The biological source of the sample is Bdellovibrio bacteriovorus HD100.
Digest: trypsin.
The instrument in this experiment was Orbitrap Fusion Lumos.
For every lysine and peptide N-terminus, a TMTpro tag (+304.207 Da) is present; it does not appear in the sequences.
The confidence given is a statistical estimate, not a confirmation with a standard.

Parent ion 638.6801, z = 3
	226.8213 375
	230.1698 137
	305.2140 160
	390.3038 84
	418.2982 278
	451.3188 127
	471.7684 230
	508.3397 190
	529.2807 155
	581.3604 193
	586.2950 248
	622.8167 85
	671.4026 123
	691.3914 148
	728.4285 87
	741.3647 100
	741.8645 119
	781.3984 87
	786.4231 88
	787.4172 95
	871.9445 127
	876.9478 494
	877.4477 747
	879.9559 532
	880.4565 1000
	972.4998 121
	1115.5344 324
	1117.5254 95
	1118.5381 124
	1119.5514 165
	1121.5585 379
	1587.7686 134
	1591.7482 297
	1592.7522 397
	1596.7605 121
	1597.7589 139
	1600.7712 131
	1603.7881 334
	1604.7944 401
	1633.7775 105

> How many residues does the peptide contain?
The peptide has 10 residues.

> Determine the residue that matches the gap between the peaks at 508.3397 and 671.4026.
Peak-to-peak difference 163.0629; matches tyrosine (Y), residue mass 163.0633.

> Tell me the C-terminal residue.
K, lysine.

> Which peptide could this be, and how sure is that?
* IYFEDRDYGK - 99%

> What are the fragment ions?
y1 (451.3188), y2 (508.3397), y3 (671.4026), y4 (786.4231), y5^2 (471.7684), y6^2 (529.2807), b1 (418.2982), b2 (581.3604), b3 (728.4285), b5 (972.4998), a1 (390.3038), cleaved tag (305.2140)

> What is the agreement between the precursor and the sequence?
Error in ppm: +0.2 (calculated m/z 638.6799).